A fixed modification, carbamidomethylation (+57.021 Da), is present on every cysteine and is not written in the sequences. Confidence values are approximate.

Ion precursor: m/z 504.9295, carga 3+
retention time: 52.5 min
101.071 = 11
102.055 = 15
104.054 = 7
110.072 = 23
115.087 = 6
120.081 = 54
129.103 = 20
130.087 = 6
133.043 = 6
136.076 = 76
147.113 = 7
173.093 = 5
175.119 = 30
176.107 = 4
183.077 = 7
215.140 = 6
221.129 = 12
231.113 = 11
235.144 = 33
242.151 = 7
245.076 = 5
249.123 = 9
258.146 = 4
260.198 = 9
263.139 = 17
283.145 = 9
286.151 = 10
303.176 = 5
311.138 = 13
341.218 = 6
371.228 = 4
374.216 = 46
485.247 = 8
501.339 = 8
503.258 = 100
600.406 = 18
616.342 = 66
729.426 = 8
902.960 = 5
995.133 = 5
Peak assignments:
* 175.119 = y1
* 303.176 = y2
* 374.216 = y3
* 503.258 = y4
* 616.342 = y5
* 729.426 = y6
* 263.139 = b2
* 286.151 = y2-17
* 485.247 = y4-18
* 235.144 = a2
* 173.093 = int. TA
* 221.129 = int. FT-28
* 231.113 = int. FT-18
* 249.123 = int. FT
* 283.145 = int. YF-28
* 311.138 = int. YF
* 101.071 = immonium Q
* 102.055 = immonium E
* 120.081 = immonium F
* 136.076 = immonium Y
First choice: VYFTADSLIEAQR
How sure: confident, 99%
Close rivals: n/a
Molecular formula: C68H105N17O22
Calculated mass: 1511.7620 Da
Intensity explained: 77%
Backbone bonds with an ion: 7 of 12

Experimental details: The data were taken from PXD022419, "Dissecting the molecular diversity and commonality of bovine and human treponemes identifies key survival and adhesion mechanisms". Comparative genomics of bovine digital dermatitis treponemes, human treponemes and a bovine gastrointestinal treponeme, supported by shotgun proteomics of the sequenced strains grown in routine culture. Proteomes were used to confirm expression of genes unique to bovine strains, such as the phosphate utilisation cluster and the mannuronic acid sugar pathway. Recorded for this sample: organism: Treponema pedis; material: cell pellet. Enzyme used for proteolysis: trypsin. MS/MS acquired on Q Exactive.